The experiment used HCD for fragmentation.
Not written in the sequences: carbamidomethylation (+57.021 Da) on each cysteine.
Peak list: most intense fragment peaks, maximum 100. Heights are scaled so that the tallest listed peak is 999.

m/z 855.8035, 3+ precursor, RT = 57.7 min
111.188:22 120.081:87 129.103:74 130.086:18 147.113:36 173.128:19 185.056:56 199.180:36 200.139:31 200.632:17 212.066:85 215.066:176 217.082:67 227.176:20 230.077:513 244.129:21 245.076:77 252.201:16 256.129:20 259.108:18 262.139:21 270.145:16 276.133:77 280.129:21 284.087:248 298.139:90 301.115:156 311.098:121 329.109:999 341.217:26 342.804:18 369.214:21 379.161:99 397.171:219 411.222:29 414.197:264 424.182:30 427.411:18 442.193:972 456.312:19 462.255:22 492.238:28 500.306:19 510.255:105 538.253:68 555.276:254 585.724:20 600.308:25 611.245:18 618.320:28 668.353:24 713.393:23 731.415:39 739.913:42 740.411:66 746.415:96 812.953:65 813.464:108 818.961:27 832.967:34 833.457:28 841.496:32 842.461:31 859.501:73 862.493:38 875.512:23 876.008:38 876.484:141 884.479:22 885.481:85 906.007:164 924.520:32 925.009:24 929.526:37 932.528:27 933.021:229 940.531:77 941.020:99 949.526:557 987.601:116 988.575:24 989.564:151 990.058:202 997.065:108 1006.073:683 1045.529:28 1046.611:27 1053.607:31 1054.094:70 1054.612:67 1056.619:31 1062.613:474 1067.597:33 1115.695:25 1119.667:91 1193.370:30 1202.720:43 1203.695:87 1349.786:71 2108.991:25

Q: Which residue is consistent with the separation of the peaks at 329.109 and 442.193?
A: A gap of 113.084 fits leucine or isoleucine (L/I), residue mass 113.084.

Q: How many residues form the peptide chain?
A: Length: 22 residues.

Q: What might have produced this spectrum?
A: [Acetyl]-GDNLLLSSVFQFSKKIRQSIDK (prob. 99%)

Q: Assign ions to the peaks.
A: 329.109 is b3 | 442.193 is b4 | 1006.073 is y17^2+ | 949.526 is y16^2+ | 230.077 is int DN | 1062.613 is y18^2+ | 414.197 is a4 | 555.276 is b5 | 215.066 is b2 | 906.007 is y15^2+ | 301.115 is a3 | 311.098 is b3-H2O | 987.601 is y8 | 997.065 is y17-H2O^2+ | 941.020 is y16-NH3^2+ | 746.415 is y6 | 120.081 is imm. F | 276.133 is int FQ | 940.531 is y16-H2O^2+ | 129.103 is y1-H2O | 859.501 is y7 | 1349.786 is y11 | 1054.094 is y18-NH3^2+ | 538.253 is b5-NH3 | 812.953 is y13^2+ | 1202.720 is y10 | 862.493 is y14^2+ | 199.180 is int LL-CO | 147.113 is y1 | 841.496 is y7-H2O | 1053.607 is y18-H2O^2+ | 424.182 is b4-H2O | 341.217 is int NLL | 1115.695 is y9 | 462.255 is y4 | 262.139 is y2 | 244.129 is y2-H2O | 227.176 is int LL | 130.086 is y1-NH3

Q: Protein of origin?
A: Centrosomal protein of 170 kDa (CEP170, Q5SW79), residues 1413 to 1434; it is shared, with other genes numbering 1.

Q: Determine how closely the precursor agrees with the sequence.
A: -2.9 ppm, based on a calculated m/z of 855.8060.